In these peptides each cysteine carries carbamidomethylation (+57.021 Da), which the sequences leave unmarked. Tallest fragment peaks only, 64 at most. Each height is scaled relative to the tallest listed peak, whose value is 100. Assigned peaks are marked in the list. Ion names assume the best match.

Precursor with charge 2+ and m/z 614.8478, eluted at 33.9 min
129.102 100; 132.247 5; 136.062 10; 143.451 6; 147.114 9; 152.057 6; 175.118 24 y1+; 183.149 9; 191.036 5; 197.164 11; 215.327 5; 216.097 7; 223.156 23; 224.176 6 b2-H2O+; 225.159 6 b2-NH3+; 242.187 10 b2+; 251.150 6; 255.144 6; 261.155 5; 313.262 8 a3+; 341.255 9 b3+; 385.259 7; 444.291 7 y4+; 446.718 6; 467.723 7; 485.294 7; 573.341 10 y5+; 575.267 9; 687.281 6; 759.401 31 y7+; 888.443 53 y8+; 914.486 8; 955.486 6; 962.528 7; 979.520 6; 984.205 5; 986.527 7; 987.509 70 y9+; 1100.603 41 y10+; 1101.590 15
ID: KLVEGQ(+0.98)EAVVR
Confidence: 95%
Modifications: deamidation on Q6
Chemical formula: C53H93N15O18
Monoisotopic mass: 1227.6823 Da
Precursor mass error: -1.0 ppm
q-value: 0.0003
Protein match: DNA protection during starvation or oxydative stress transcription regulator protein Metalloregulation DNA-binding stress protein (dpsA, Q1LJ63)
Position in protein: 111-121
Protein's organism: Cupriavidus metallidurans
Measured neutral mass: 1227.681 Da
Residues the ladder does not order: G5-Q6, A8-V10

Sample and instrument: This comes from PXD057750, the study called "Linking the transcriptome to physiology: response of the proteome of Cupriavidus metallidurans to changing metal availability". The sample material stems from Cupriavidus metallidurans CH34. The digesting enzyme was trypsin. Setup: Orbitrap Exploris 480, HCD.